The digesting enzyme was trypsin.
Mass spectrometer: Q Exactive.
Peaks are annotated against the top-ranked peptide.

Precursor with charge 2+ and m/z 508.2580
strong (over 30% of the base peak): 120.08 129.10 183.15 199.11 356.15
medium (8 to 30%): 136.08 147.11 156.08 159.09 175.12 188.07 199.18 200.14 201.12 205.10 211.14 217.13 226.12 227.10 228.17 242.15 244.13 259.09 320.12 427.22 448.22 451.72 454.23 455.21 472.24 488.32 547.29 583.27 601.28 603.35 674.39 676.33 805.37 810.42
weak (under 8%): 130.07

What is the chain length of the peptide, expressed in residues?
Residue count: 8.

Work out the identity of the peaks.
{"205.10": "y(1)+ +W", "320.12": "y(2)+ +D", "448.22": "y(3)+ +K", "547.29": "y(4)+ +V", "676.33": "y(5)+ +E", "805.37": "y(6)+ +E", "451.72": "y(7)++ +P", "211.14": "b(2)+ +LP", "183.15": "a(2)+", "356.15": "int(PEE)", "455.21": "int(PEEV)", "472.24": "int(EVKD)", "159.09": "imm. W"}

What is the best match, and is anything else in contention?
- LPEEVKDW (near certain)